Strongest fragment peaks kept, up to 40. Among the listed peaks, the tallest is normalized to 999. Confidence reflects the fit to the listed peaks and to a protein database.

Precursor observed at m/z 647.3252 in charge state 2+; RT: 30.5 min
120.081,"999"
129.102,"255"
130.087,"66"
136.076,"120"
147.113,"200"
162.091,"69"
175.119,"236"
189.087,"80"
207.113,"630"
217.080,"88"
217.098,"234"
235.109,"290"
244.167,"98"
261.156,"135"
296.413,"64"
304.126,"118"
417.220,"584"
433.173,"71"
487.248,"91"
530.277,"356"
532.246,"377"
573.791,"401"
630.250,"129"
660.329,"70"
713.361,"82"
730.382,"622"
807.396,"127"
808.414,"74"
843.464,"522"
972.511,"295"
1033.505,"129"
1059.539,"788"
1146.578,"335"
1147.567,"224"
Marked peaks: 120.08 -> immonium F, 1059.54 -> y9, 207.11 -> a2, 730.38 -> y6, 843.46 -> y7, 573.79 -> y10²⁺, 530.28 -> y9²⁺, 1146.58 -> y10, 972.51 -> y8, 235.11 -> b2, 129.10 -> y1-H2O, 217.10 -> b2-H2O, 147.11 -> y1, 261.16 -> y2, 1033.51 -> b9, 807.40 -> b7, 304.13 -> b3-H2O, 487.25 -> y4, 217.08 -> int SE, 713.36 -> y6-NH3, 189.09 -> int SE-CO, 433.17 -> b4-H2O, 130.09 -> y1-NH3
Ranking:
#1 FSSEISRPENK, near certain, 99%
Modified residues: none
Calculated monoisotopic mass: 1292.6361 Da
Precursor error: -0.2 ppm
Order taken from the database: S6-R7, P8-E9

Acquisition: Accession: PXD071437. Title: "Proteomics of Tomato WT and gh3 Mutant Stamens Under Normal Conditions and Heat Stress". The biological source of the sample is Solanum lycopersicum. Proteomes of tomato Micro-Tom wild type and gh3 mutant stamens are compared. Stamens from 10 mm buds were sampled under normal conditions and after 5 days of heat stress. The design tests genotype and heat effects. Recorded for this sample: strain: Micro-Tom; material: stamens from 10 mm floral buds. enzyme=trypsin. Data were collected on Q Exactive.